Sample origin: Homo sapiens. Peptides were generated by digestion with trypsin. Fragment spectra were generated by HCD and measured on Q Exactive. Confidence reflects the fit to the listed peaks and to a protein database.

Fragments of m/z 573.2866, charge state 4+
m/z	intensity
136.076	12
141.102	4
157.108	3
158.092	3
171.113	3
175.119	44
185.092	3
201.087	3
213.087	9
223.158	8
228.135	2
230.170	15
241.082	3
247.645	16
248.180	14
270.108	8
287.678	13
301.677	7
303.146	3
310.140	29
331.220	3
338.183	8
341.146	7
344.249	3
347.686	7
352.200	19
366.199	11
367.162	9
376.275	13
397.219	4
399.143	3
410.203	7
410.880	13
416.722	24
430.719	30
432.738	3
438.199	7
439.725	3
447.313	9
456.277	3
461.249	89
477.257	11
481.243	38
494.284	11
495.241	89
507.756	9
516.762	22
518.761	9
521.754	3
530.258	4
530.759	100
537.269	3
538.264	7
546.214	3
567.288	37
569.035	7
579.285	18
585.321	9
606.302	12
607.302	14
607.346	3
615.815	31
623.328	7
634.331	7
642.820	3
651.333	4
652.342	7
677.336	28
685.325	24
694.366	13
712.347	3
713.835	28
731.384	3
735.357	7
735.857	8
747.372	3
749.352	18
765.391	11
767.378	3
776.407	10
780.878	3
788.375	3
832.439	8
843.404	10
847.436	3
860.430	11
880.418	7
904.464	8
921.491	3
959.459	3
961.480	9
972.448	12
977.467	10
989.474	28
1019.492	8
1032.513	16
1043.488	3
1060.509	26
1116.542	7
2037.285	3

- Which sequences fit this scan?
  [TMT6plex]-RSEEEEAPPDGAVAEYRR
Match confidence: very high

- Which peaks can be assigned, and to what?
  136.076 Y immonium
157.108 y1-H2O+
158.092 y1-NH3+
171.113 AV internal
175.119 y1+
185.092 PD-CO internal
201.087 EA internal
213.087 PD internal
228.135 GAV internal
230.170 intact tag
247.645 y3++
270.108 PDG internal
301.677 b3++
310.140 PPD internal
331.220 y2+
341.146 PDGA internal
347.686 y5++
366.199 b4++
367.162 PPDG internal
397.219 y6++
410.880 y11+++
430.719 b5++
432.738 y7++
438.199 PPDGA internal
456.277 b2-NH3+
461.249 y8++
477.257 y3-NH3+
494.284 y3+
495.241 b6++
518.761 y9++
521.754 b7-H2O++
530.759 b7++
537.269 PPDGAV internal
567.288 y10++
569.035 precursor-NH3++++
579.285 b8++
585.321 b3-NH3+
606.302 y4-NH3+
607.302 y11-NH3++
615.815 y11++
623.328 y4+
642.820 y12-NH3++
651.333 y12++
677.336 y5-NH3+
685.325 b10++
694.366 y5+
713.835 b11++
731.384 b4+
749.352 b12++
776.407 y6-NH3+
832.439 a5+
843.404 b5-NH3+
847.436 y7-NH3+
860.430 b5+
904.464 y8-NH3+
921.491 y8+
961.480 a6+
972.448 b6-NH3+
989.474 b6+
1019.492 y9-NH3+
1032.513 a7+
1043.488 b7-NH3+
1060.509 b7+
1116.542 y10-NH3+

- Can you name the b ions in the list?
  b3, b4, b5, b6, b7, b8, b10, b11 and b12.